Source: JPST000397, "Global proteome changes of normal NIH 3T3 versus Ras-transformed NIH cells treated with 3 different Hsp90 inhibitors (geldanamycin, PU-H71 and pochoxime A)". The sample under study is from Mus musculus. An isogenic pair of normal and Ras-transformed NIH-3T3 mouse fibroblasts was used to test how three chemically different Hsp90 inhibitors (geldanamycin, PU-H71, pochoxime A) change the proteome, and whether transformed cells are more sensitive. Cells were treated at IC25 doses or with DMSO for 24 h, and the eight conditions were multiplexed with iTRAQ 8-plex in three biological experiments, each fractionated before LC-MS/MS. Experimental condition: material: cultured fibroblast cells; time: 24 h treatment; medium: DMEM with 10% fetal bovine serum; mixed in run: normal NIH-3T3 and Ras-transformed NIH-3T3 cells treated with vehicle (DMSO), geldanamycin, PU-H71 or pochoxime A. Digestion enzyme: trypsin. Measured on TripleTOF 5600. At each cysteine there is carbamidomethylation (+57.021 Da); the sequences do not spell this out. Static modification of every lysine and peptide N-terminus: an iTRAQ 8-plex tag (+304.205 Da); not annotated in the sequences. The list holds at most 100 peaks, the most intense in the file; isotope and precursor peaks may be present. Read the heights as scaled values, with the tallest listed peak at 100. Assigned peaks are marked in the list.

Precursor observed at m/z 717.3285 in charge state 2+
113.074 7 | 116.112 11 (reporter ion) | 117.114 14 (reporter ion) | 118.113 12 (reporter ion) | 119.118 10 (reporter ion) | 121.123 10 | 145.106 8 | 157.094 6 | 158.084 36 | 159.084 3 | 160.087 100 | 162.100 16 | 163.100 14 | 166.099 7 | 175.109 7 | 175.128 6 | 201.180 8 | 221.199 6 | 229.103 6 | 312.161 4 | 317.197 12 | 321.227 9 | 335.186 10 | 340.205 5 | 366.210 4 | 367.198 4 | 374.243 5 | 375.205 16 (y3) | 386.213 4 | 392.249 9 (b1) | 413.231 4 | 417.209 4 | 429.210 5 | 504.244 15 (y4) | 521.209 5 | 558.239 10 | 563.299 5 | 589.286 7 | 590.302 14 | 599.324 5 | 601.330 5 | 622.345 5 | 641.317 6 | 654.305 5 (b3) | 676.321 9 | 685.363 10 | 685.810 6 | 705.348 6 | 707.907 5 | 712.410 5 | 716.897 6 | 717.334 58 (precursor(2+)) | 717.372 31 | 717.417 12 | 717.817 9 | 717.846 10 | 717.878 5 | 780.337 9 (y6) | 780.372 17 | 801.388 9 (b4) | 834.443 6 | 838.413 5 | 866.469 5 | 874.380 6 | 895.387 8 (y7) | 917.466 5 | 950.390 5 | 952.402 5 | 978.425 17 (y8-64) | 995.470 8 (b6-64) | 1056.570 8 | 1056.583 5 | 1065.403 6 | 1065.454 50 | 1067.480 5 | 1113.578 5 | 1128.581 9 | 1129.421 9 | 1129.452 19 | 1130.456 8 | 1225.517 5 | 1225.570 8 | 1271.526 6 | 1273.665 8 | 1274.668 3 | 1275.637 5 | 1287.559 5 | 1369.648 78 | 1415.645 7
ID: SM[+15.9949]DFEEAER (90%)
Calculated mass: 1432.6447 Da
Precursor error: -1.6 ppm
Matched intensity: 20%
Bonds covered: 6 of 8
Measured neutral mass: 1432.642 Da
Stretches of unproven order: A7-R9